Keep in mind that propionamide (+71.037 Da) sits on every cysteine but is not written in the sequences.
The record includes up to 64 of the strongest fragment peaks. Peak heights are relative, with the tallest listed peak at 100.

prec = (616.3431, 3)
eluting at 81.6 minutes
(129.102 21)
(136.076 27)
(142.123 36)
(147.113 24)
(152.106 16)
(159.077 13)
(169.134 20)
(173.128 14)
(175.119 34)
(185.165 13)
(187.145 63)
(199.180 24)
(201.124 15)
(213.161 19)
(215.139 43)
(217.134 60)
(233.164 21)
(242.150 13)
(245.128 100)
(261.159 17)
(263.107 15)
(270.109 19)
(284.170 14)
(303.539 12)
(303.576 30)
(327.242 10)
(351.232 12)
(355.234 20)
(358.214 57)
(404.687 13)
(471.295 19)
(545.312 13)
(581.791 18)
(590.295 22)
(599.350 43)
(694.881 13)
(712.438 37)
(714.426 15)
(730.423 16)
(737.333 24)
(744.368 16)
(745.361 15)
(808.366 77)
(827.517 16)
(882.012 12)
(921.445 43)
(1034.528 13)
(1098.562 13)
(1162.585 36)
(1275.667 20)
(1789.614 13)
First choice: LTPFILGALIAM(+15.99)YE(+14.02)HK, probability 90%
Explained intensity: 50% | Cleavages seen: 11 of 15 | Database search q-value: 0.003 | Source protein: Glucose-6-phosphate isomerase (GPI, Q3ZBD7) | Protein's organism: Bos taurus | Precursor neutral mass: 1846.007 Da
Ion assignments: [(808.366, "y6"), (187.145, "a2"), (358.214, "PFI internal"), (215.139, "b2"), (921.445, "y7"), (599.350, "PFILGA internal"), (1162.585, "y10"), (136.076, "Imm-Y"), (737.333, "y5"), (147.113, "y1"), (590.295, "y4"), (129.102, "y1-H2O"), (1275.667, "y11"), (355.234, "ILGA internal"), (471.295, "PFIL internal"), (581.791, "y10²⁺"), (744.368, "y6-CH4SO"), (284.170, "y2"), (694.881, "y12²⁺"), (404.687, "y6²⁺"), (1034.528, "y8"), (242.150, "LGA internal")]

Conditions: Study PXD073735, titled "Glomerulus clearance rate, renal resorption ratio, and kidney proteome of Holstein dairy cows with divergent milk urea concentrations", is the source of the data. Origin (species): Bos taurus. Conditions of this sample: strain: German Holstein; material: kidney cortex and medulla; medium: total mixed ration, 15% crude protein. Protease for the digest: trypsin. The instrument used was Q Exactive HF.